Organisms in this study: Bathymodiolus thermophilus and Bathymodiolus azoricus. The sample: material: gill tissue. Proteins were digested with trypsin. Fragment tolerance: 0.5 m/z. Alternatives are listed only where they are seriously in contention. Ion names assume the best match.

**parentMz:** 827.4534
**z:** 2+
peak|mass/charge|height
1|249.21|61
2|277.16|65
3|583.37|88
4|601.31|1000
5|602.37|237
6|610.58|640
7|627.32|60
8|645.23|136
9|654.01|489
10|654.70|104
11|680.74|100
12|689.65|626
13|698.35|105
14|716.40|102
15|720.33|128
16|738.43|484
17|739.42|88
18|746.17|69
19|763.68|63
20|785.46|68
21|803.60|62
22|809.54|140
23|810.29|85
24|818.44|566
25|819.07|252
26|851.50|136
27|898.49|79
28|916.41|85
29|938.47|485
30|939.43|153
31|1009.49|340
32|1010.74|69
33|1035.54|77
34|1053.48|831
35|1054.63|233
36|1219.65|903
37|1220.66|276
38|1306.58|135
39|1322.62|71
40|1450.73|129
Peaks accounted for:
| m/z | ion |
|---|---|
| 601.31 | y(6) |
| 738.43 | y(7) +H |
| 851.50 | y(8) +L |
| 938.47 | y(9) +S |
| 1009.49 | y(10) +A |
| 1219.65 | y(12) +PL |
| 610.58 | y(12)^2 |
| 1306.58 | y(13) +S |
| 654.01 | y(13)^2 |
| 689.65 | y(14)^2 +A |
| 746.17 | y(15)^2 +L |
| 277.16 | b(2) +YL |
| 645.23 | b(6) |
| 716.40 | b(7) +A |
| 916.41 | b(9) +SL |
| 1053.48 | b(10) +H |
| 1322.62 | b(13) +PTA |
| 1450.73 | b(14) +Q |
| 583.37 | y(6)-18 |
| 720.33 | y(7)-18 |
| 627.32 | b(6)-18 |
| 698.35 | b(7)-18 |
| 785.46 | b(8)-18 |
| 898.49 | b(9)-18 |
| 1035.54 | b(10)-18 |
| 249.21 | a(2) |
| 818.44 | precursor-18^2 |
| 602.37 | y(6)+i |
| 739.42 | y(7)+i |
| 939.43 | y(9)+i |
| 1054.63 | b(10)+i |
| 1220.66 | y(12)+i |
Possible identities:
  YLASPLASLHPTAQGK: 99%
Modified residues: none | Formula: C75H120N20O22 | Cleavages seen: 11 of 15 | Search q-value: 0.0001 | Precursor neutral mass: 1652.892 Da | Stretches of unproven order: P5-L6, P11-A13, G15-K16